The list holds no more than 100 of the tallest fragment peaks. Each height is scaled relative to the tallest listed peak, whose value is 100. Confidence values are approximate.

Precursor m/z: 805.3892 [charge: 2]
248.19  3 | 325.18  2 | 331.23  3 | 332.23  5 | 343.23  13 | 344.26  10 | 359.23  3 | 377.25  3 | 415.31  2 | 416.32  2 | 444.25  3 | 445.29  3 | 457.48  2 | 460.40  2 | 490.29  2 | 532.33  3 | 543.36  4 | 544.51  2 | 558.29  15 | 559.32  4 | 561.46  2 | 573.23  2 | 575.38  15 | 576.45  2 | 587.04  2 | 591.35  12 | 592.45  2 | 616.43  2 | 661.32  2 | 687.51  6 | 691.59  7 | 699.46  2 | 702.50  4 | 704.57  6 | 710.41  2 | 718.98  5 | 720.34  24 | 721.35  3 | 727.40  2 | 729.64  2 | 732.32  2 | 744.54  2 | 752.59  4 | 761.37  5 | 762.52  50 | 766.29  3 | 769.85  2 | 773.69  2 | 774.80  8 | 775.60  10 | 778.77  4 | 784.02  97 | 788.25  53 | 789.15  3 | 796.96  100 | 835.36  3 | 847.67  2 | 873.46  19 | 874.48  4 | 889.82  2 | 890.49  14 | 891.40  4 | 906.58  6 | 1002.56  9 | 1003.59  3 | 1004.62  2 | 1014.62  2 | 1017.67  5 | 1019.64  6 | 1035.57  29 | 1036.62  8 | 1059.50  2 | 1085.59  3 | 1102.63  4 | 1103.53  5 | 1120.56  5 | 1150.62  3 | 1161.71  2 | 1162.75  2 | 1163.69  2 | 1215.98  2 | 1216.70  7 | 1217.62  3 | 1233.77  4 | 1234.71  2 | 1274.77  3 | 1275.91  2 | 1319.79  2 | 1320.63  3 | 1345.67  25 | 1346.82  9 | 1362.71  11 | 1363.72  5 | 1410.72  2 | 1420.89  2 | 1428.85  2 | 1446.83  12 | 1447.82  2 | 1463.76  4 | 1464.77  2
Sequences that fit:
1) (+43.01)-RLFDEADETLETK: moderate
Neutral mass: 1608.764 Da
Identified fragments: {"y2": 248.19, "y3": 377.25, "y4": 490.29, "y5": 591.35, "y6": 720.34, "y8": 906.58, "y9": 1035.57, "y10": 1150.62, "y12": 1410.72, "b3": 460.40, "b4": 575.38, "b6": 775.60, "b7": 890.49, "b8": 1019.64, "b9": 1120.56, "b10": 1233.77, "b11": 1362.71, "b12": 1463.76, "y3-H2O": 359.23, "y6-H2O": 702.50, "b4-NH3": 558.29, "b5-NH3": 687.51, "b7-NH3": 873.46, "b8-NH3": 1002.56, "b9-H2O": 1102.63, "b9-NH3": 1103.53, "b10-NH3": 1216.70, "b11-NH3": 1345.67, "b12-NH3": 1446.83, "b4-NH3+i": 559.32, "b4+i": 576.45, "y5+i": 592.45, "y6+i": 721.35, "b7-NH3+i": 874.48, "b7+i": 891.40, "b8-NH3+i": 1003.59, "y9+i": 1036.62, "b10-NH3+i": 1217.62, "b10+i": 1234.71, "b11-NH3+i": 1346.82, "b11+i": 1363.72, "b12-NH3+i": 1447.82, "b12+i": 1464.77}

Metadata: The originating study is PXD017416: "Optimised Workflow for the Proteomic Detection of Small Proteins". The biological source of the sample is Bacillus subtilis subsp. subtilis str. 168. Conditions of this sample: strain: 168 trp+; material: cells; extract: Lys-C digest; method: LTQ Orbitrap Elite, CID. How were the ions fragmented? By CID. Fragment m/z values are accurate only to about 0.5.